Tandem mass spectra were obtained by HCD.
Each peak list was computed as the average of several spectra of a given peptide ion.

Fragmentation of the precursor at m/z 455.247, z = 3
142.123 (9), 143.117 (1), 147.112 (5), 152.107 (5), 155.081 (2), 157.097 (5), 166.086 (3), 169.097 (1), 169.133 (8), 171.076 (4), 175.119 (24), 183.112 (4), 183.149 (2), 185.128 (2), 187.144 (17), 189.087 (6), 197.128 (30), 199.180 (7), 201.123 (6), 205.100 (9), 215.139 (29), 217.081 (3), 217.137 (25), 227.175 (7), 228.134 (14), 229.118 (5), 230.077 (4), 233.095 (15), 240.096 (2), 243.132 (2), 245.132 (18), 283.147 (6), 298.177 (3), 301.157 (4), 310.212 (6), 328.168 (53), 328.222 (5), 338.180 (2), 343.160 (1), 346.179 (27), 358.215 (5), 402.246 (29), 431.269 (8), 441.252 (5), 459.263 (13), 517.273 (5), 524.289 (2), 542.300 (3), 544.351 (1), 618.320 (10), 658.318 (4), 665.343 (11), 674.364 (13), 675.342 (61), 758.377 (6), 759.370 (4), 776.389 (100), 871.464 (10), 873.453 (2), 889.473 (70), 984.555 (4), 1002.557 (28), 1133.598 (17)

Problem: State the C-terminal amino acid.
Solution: Arginine (R)

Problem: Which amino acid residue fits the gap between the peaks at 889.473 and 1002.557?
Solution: gap=113.084; residue=leucine or isoleucine (L/I); residue mass=113.084

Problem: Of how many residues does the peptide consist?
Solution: Residues: 12.

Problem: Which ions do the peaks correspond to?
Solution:
- 776.389: y7+
- 889.473: y8+
- 675.342: y6+
- 197.128: b2-H2O+
- 215.139: b2+
- 402.246: y3+
- 1002.557: y9+
- 175.119: y1+
- 187.144: a2+
- 228.134: internal NI
- 871.464: y8-H2O+
- 618.320: y5+
- 199.180: internal LL-CO
- 227.175: internal LL
- 310.212: internal LLT-H2O
- 758.377: y7-H2O+
- 189.087: internal TD-CO
- 517.273: y4+
- 328.222: internal LLT
- 230.077: internal DN
- 984.555: y9-H2O+
- 759.370: y7-NH3+
- 658.318: y6-NH3+
- 298.177: b3-CH4SO+
- 217.081: internal TD
- 343.160: internal DNI

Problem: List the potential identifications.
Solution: LTM[+15.9949]LLTGTDNIR (0.99)

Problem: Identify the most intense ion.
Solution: That peak, m/z 776.389, is y7+: the last 7 residues (TGTDNIR), charge 1+.

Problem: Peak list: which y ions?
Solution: y1, y3, y4, y5, y6, y7, y8 and y9.